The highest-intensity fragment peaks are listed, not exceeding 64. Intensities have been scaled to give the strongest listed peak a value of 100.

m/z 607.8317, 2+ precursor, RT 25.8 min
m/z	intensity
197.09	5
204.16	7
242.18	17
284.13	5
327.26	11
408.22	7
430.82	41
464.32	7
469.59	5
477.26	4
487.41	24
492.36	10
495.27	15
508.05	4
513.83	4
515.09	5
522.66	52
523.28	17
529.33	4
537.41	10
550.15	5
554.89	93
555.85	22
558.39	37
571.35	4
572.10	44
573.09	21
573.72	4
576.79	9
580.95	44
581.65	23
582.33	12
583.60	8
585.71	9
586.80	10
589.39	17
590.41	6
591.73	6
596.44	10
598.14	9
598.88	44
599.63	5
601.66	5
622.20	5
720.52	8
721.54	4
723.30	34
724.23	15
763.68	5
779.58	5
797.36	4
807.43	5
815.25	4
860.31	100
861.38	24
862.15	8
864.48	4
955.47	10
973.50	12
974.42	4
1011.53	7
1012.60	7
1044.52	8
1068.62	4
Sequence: VAAIHDISGFGK (99%)
Theoretical neutral mass: 1213.6455 Da; Precursor error: +2.7 ppm; Intensity explained: 55%; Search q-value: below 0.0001; Precursor neutral mass: 1213.649 Da; Residues whose order the peaks leave open: D6-I7
What each peak is:
  860.31 y8
  522.66 y10 2+
  598.88 parent-H2O 2+
  430.82 y8 2+
  558.39 y11 2+
  723.30 y7
  487.41 y9 2+
  861.38 y8 13C
  242.18 b3
  589.39 b6-H2O
  724.23 y7 13C
  495.27 y5
  973.50 y9
  327.26 a4
  955.47 y9-H2O
  492.36 b5
  720.52 b7
  1044.52 y10
  204.16 y2
  408.22 y4
  1011.53 b10
  464.32 a5
  807.43 b8
  1068.62 b11
  864.48 b9
  974.42 y9 13C
  477.26 y5-H2O
  721.54 b7 13C

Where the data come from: Species of origin: Eubacterium limosum. Sample details: strain: ATCC 8486; genome: CP019962.1; material: cells; treatment: gamma-butyrobetaine as growth substrate; dose: 50 mM; medium: defined anaerobic low salt medium. Proteins were cut into peptides with trypsin. Data acquired on Orbitrap Fusion. Fragment tolerance: 0.5 m/z.